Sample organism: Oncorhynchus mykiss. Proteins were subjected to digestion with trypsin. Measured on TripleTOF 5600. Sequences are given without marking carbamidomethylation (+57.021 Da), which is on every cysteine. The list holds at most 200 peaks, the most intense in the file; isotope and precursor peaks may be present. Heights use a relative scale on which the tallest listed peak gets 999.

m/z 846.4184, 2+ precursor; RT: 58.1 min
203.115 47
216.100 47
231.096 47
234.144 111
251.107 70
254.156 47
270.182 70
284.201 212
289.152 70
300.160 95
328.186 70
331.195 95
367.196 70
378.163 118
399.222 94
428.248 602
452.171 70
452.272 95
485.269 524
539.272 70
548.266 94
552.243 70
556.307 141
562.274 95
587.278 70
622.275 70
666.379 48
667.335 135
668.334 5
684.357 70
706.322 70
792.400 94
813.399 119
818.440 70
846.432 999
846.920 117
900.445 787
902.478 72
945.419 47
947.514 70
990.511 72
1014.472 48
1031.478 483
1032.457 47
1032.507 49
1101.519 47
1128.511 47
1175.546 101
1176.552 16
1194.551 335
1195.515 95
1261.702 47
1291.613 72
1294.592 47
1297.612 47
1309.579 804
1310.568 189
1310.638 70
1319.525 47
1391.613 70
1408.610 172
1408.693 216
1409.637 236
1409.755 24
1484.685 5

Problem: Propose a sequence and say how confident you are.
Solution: IGIVDYMSEQAGPPSK
Certainty: 0.99

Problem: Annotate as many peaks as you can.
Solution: 234.144 -> y(2); 270.182 -> internal-GIV; 284.201 -> b(3); 328.186 -> internal-IVD; 331.195 -> y(3); 378.163 -> internal-VDY; 428.248 -> y(4); 485.269 -> y(5); 539.272 -> y(6)-NH3; 556.307 -> y(6); 667.335 -> y(7)-NH3; 668.334 -> y(7)-NH3+i; 684.357 -> y(7); 792.400 -> b(7); 813.399 -> y(8); 900.445 -> y(9); 1014.472 -> y(10)-NH3; 1031.478 -> y(10); 1194.551 -> y(11); 1309.579 -> y(12); 1391.613 -> y(13)-NH3; 1408.610 -> y(13)

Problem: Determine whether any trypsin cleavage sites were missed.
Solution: No site was missed.

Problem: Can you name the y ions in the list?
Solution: y2, y3, y4, y5, y6, y7, y8, y9, y10, y11, y12 and y13.

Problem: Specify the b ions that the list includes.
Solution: b3 and b7.